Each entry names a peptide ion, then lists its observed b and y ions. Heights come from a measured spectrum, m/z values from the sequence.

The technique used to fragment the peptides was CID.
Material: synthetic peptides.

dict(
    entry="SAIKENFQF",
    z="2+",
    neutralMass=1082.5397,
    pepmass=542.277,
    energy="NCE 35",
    peaks=[(159.076, 25, "b2"), (166.086, 128, "y1"), (265.153, 6, "b5²⁺"), (272.160, 78, "b3"), (294.145, 92, "y2"), (322.174, 4, "b6²⁺"), (395.708, 94, "b7²⁺"), (400.255, 32, "b4"), (441.213, 78, "y3"), (459.738, 1000, "b8²⁺"), (463.243, 185, "y7²⁺"), (498.761, 20, "y8²⁺"), (529.298, 50, "b5"), (555.256, 16, "y4"), (643.341, 100, "b6"), (684.299, 38, "y5"), (790.409, 282, "b7"), (812.394, 153, "y6"), (918.468, 370, "b8"), (925.478, 97, "y7")]
)

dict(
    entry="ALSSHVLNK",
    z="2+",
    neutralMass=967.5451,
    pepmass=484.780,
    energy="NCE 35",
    peaks=[(147.113, 30, "y1"), (185.128, 176, "b2"), (237.158, 8, "y4²⁺"), (261.156, 141, "y2"), (272.160, 50, "b3"), (298.164, 3, "b6²⁺"), (305.687, 97, "y5²⁺"), (349.203, 72, "y6²⁺"), (354.706, 2, "b7²⁺"), (359.193, 10, "b4"), (374.240, 214, "y3"), (392.719, 1000, "y7²⁺"), (449.261, 314, "y8²⁺"), (473.308, 165, "y4"), (496.251, 46, "b5"), (595.320, 163, "b6"), (610.367, 168, "y5"), (697.399, 225, "y6"), (708.404, 181, "b7"), (784.431, 929, "y7"), (822.447, 124, "b8"), (897.515, 8, "y8")]
)

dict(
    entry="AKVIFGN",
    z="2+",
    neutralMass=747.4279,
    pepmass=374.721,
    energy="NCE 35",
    peaks=[(133.061, 67, "y1"), (190.082, 194, "y2"), (200.139, 203, "b2"), (280.184, 4, "b5²⁺"), (299.208, 59, "b3"), (308.694, 9, "b6²⁺"), (337.151, 1000, "y3"), (339.203, 33, "y6²⁺"), (412.292, 931, "b4"), (450.235, 78, "y4"), (549.303, 378, "y5"), (559.360, 339, "b5"), (616.382, 83, "b6"), (677.398, 9, "y6")]
)

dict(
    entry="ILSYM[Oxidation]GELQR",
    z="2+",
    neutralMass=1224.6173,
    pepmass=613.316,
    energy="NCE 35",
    peaks=[(175.119, 9, "y1"), (227.175, 165, "b2"), (303.178, 54, "y2"), (314.207, 57, "b3"), (375.184, 50, "y6²⁺"), (416.262, 104, "y3"), (456.716, 33, "y7²⁺"), (477.271, 9, "b4"), (500.232, 430, "y8²⁺"), (545.304, 31, "y4"), (556.774, 229, "y9²⁺"), (602.326, 257, "y5"), (624.306, 35, "b5"), (681.328, 5, "b6"), (749.361, 253, "y6"), (810.370, 40, "b7"), (912.424, 183, "y7"), (923.454, 27, "b8"), (999.456, 1000, "y8"), (1051.513, 57, "b9"), (1112.541, 29, "y9")]
)

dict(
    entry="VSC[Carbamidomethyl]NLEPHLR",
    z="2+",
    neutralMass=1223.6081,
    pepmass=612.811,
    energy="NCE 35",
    peaks=[(175.119, 16, "y1"), (187.108, 5, "b2"), (288.203, 40, "y2"), (326.182, 4, "y5²⁺"), (347.138, 11, "b3"), (425.262, 34, "y3"), (461.181, 28, "b4"), (469.213, 4, "b8²⁺"), (519.761, 387, "y8²⁺"), (522.315, 1000, "y4"), (563.277, 249, "y9²⁺"), (574.265, 96, "b5"), (651.357, 362, "y5"), (703.308, 152, "b6"), (764.441, 116, "y6"), (800.361, 16, "b7"), (878.484, 137, "y7"), (937.420, 41, "b8"), (1038.515, 34, "y8"), (1050.504, 81, "b9"), (1125.547, 9, "y9")]
)

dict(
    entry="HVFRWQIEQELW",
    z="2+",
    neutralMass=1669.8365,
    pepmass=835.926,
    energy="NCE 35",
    peaks=[(237.135, 8, "b2"), (318.181, 19, "y2"), (384.203, 5, "b3"), (447.224, 9, "y3"), (484.267, 8, "b7²⁺"), (540.304, 27, "b4"), (548.788, 14, "b8²⁺"), (575.282, 24, "y4"), (612.817, 113, "b9²⁺"), (644.328, 3, "y9²⁺"), (677.339, 763, "b10²⁺"), (704.325, 61, "y5"), (717.862, 12, "y10²⁺"), (726.383, 54, "b5"), (733.881, 1000, "b11²⁺"), (767.396, 6, "y11²⁺"), (817.409, 105, "y6"), (854.442, 88, "b6"), (945.468, 6, "y7"), (967.526, 171, "b7"), (1096.569, 102, "b8"), (1131.547, 17, "y8"), (1224.627, 60, "b9"), (1287.648, 15, "y9"), (1353.670, 42, "b10"), (1434.716, 77, "y10"), (1466.754, 10, "b11"), (1533.785, 7, "y11")]
)